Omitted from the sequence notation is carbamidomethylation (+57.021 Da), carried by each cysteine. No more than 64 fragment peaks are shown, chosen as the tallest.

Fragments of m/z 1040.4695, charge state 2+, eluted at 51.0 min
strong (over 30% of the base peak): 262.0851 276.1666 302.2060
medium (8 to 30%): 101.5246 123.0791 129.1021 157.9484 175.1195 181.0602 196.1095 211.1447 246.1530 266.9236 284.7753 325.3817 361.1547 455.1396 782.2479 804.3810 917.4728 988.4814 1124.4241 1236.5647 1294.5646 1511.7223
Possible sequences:
1. NM[+15.9949]VGSPLAGIDDQEM[+15.9949]VDTR (prob. 90%)
Modifications: oxidation on M2 and oxidation on M15
Monoisotopic mass: 2078.9249 Da
Matched intensity: 40%
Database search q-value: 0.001
From protein: Ferredoxin--nitrite reductase, chloroplastic (PTTT1_LOCUS13892, A0A8J9SIH4)
Residues: 93-111
Taxon: Phaeodactylum tricornutum
Measured neutral mass: 2078.924 Da
Peak identities:
- 175.1195: y(1) +R
- 276.1666: y(2) +T
- 1294.5646: y(11)
- 262.0851: b(2) +NM[+15.9949]
- 361.1547: b(3) +V

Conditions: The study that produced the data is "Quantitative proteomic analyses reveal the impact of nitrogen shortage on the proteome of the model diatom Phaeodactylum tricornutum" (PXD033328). In terms of species, the sample is from Phaeodactylum tricornutum. Sample conditions: strain: Pt1 CCMP2561; material: cells; time: 7 days. Enzymatic digestion was performed using trypsin. Instrument and fragmentation method: Q Exactive HF, HCD.